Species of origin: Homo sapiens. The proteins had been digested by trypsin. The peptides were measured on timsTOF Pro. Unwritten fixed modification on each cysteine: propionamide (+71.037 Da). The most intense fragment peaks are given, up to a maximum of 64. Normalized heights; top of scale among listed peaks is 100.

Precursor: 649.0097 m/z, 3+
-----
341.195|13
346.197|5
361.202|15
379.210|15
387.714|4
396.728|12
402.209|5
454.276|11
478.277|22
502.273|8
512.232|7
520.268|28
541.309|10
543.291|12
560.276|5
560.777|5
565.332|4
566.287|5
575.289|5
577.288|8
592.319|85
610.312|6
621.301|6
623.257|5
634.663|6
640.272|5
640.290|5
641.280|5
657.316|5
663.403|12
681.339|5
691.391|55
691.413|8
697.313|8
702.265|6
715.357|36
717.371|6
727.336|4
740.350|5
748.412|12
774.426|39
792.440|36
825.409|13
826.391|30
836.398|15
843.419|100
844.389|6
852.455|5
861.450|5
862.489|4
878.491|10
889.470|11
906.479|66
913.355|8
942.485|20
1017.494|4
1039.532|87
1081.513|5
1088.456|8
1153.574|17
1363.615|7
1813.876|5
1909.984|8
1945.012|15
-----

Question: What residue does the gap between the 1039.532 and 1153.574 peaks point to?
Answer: The interval measures 114.042 and matches asparagine (N), residue mass 114.043.

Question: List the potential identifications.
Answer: HLQVNVTNPVQCSLHGK (0.99)

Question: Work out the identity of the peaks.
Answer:
- y7, 843.419
- y9, 1039.532
- b5, 592.319
- b8, 906.479
- b6, 691.391
- b7-H2O, 774.426
- b7, 792.440
- y6, 715.357
- y7-NH3, 826.391
- y9²⁺, 520.268
- b4, 478.277
- y8, 942.485
- y10, 1153.574
- b3, 379.210
- prec, 1945.012
- b3-H2O, 361.202
- y7-H2O, 825.409
- y3, 341.195
- b10-NH3²⁺, 543.291
- b7²⁺, 396.728
- b8-NH3, 889.470
- y4, 454.276
- a8, 878.491
- y5, 541.309
- b9²⁺, 502.273
- y10²⁺, 577.288
- CSLH internal, 512.232
- b6²⁺, 346.197
- b5-NH3, 575.289
- b7-H2O²⁺, 387.714

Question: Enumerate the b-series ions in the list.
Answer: b3, b4, b5, b6, b7, b8 and b9.

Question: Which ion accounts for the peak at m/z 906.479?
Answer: The ion observed at m/z 906.479 is b8. It represents the first 8 residues (HLQVNVTN), charge 1+.

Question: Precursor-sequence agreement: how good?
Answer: Computed m/z 649.0073, giving +3.8 ppm error.

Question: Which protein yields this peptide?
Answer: Unconventional myosin-Id (MYO1D, O94832), residues 959 to 975.